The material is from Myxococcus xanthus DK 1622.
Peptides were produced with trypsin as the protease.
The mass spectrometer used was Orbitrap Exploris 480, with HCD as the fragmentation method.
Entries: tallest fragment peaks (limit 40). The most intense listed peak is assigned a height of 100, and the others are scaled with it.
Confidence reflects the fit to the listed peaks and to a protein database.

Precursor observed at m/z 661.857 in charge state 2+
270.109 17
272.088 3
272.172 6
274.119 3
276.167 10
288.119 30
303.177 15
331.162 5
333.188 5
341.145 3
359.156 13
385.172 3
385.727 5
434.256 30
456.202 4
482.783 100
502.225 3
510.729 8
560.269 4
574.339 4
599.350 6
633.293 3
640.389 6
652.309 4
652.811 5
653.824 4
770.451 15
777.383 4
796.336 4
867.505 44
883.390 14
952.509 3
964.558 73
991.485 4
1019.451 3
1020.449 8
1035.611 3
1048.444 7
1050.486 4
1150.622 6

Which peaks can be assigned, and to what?
- 770.451: y7
- 385.727: y7++
- 867.505: y8
- 434.256: y8++
- 964.558: y9
- 482.783: y9++
- 1150.622: y11
- 288.119: b3
- 359.156: b4
- 270.109: b3-H2O
- 341.145: b4-H2O
- 331.162: a4
- 385.172: internal TDAP

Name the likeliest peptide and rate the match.
1) ATDAPPPVQASIR [99%]

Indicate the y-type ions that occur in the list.
y7, y8, y9 and y11.